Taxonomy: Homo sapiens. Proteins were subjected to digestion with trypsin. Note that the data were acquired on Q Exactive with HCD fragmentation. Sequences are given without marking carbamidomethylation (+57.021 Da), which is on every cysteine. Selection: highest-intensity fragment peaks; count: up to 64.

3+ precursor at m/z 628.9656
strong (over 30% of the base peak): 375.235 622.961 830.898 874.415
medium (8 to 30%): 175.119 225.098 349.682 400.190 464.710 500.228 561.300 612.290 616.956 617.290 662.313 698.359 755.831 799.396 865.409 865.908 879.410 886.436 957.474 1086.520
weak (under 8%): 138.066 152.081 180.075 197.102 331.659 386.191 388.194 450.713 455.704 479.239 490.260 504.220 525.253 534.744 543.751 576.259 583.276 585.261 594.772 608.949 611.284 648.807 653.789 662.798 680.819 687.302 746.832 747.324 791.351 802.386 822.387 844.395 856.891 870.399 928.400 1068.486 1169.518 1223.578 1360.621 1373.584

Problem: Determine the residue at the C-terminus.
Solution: R, that is, arginine.

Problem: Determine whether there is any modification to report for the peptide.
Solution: Nope.

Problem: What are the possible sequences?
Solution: HSGSRHHEASTHADISR 0.99

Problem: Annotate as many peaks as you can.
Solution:
| m/z | ion |
|---|---|
| 874.415 | y16(2+) |
| 622.961 | precursor-H2O(3+) |
| 830.898 | y15(2+) |
| 375.235 | y3 |
| 225.098 | b2 |
| 957.474 | y9 |
| 561.300 | y5 |
| 698.359 | y6 |
| 464.710 | b8(2+) |
| 755.831 | b14(2+) |
| 865.908 | y16-NH3(2+) |
| 886.436 | y8 |
| 175.119 | y1 |
| 349.682 | y6(2+) |
| 500.228 | b9(2+) |
| 1086.520 | y10 |
| 662.313 | b6 |
| 612.290 | y11(2+) |
| 865.409 | y16-H2O(2+) |
| 400.190 | b7(2+) |
| 490.260 | y4 |
| 746.832 | b14-H2O(2+) |
| 534.744 | b10-H2O(2+) |
| 543.751 | b10(2+) |
| 525.253 | b5 |
| 455.704 | b8-H2O(2+) |
| 747.324 | b14-NH3(2+) |
| 585.261 | b11-H2O(2+) |
| 197.102 | a2 |
| 822.387 | y15-NH3(2+) |
| 583.276 | y16(3+) |
| 479.239 | y9(2+) |
| 1223.578 | y11 |
| 680.819 | y12(2+) |
| 662.798 | b12(2+) |
| 653.789 | b12-H2O(2+) |
| 1169.518 | b11-H2O |
| 1360.621 | y12 |
| 388.194 | internal SGSR |
| 331.659 | b6(2+) |
| 802.386 | y14(2+) |